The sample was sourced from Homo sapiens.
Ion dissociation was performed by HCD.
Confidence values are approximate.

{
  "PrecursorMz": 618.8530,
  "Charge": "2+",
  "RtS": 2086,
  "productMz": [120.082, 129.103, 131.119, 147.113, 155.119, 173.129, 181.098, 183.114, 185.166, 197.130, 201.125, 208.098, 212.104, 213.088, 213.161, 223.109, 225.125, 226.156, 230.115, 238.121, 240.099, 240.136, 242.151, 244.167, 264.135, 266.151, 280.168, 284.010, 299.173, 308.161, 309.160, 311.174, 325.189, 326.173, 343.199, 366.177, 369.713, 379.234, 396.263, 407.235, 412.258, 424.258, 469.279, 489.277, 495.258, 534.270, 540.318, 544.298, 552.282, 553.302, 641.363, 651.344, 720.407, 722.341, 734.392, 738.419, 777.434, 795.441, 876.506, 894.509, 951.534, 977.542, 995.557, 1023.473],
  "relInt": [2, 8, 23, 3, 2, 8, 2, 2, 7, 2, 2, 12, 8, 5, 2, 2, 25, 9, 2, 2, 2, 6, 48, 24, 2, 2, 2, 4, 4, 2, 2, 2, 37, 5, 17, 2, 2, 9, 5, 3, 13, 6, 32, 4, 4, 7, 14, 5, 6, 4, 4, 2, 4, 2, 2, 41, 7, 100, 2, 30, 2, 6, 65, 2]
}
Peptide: LQTVGPTAGPAPK
Confidence: 0.99
Modified residues: none; Precursor mass error: +3.3 ppm; Intensity explained: 80%; Neutral mass: 1235.691 Da
Assigned peaks:
mz,ion
147.113,y1 +K
244.167,y2 +P
412.258,y4 +PA
469.279,y5 +G
540.318,y6 +A
641.363,y7 +T
738.419,y8 +P
369.713,y8^2
795.441,y9 +G
894.509,y10 +V
995.557,y11 +T
242.151,b2 +LQ
343.199,b3 +T
129.103,y1-H2O
226.156,y2-H2O
720.407,y8-H2O
777.434,y9-H2O
876.506,y10-H2O
977.542,y11-H2O
489.277,y11-H2O^2
553.302,y12-H2O^2
225.125,b2-NH3
325.189,b3-H2O
326.173,b3-NH3
424.258,b4-H2O
173.129,internal TV-CO
183.114,internal TV-H2O
201.125,internal TV
212.104,internal QT-H2O
230.115,internal QT
266.151,internal PAP
495.258,internal PTAGPA